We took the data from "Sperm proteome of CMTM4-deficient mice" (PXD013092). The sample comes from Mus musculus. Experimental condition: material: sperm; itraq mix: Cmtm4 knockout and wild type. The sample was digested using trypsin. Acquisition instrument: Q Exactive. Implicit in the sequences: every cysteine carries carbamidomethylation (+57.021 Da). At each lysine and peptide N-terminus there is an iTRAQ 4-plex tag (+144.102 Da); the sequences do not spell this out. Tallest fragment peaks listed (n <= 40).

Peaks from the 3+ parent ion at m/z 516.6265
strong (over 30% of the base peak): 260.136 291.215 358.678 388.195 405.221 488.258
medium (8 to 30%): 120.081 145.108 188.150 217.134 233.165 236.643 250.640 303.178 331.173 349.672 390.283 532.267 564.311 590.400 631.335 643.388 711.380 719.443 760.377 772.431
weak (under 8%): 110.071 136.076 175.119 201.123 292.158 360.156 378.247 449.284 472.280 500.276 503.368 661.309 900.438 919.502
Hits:
1. FAHTN(+0.98)IESLVK - secure
Modified residues: deamidation on N5; Elemental formula: C65[13C]6H114N16[15N]2O20; Monoisotopic mass: 1546.8599 Da; Mass error: -1.4 ppm; Explained intensity: 26%; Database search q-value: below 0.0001; Protein match: Protein disulfide-isomerase A3 (Pdia3, P27773); Location: 184-194; Protein's organism: Mus musculus
Fragment matches: y1 (291.215) | y2 (390.283) | y3 (503.368) | y4 (590.400) | y5 (719.443) | b3 (500.276) | b3^2+ (250.640) | b5^2+ (358.678) | b4-18^2+ (292.158) | b5-18^2+ (349.672) | a3 (472.280) | immonium H (110.071) | immonium F (120.081) | tag ion (145.108)